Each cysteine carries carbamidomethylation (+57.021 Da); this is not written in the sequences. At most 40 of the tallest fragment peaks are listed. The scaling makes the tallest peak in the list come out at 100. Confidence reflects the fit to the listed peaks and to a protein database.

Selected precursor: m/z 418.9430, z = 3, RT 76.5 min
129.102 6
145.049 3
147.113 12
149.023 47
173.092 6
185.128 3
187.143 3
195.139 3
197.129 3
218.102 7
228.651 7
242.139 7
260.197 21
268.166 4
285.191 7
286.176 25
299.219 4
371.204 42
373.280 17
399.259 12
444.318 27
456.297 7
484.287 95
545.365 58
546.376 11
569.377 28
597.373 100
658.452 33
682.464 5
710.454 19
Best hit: VRDILLTALLK
Match confidence: almost certain, 99%
Modified residues: none | Formula: C58H107N15O15 | Theoretical neutral mass: 1253.8071 Da | Precursor error: +0.0 ppm | Bond coverage: 8 of 10 | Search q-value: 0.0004 | Residues whose order the peaks leave open: V1-D3
Ions assigned: {"y1 +K": 147.113, "y2 +L": 260.197, "y3 +L": 373.280, "y3(2+)": 187.143, "y4 +A": 444.318, "y5 +T": 545.365, "y6 +L": 658.452, "b3 +VRD": 371.204, "b4 +I": 484.287, "b5 +L": 597.373, "b6 +L": 710.454, "y1-H2O": 129.102, "y10-H2O(2+)": 569.377, "a6": 682.464, "int(TA)": 173.092, "int(AL)": 185.128, "int(LTA-H2O)": 268.166, "int(LTA)": 286.176, "int(LLTA)": 399.259}

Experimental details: Protease: trypsin. Recorded with HCD fragmentation (instrument: Q Exactive).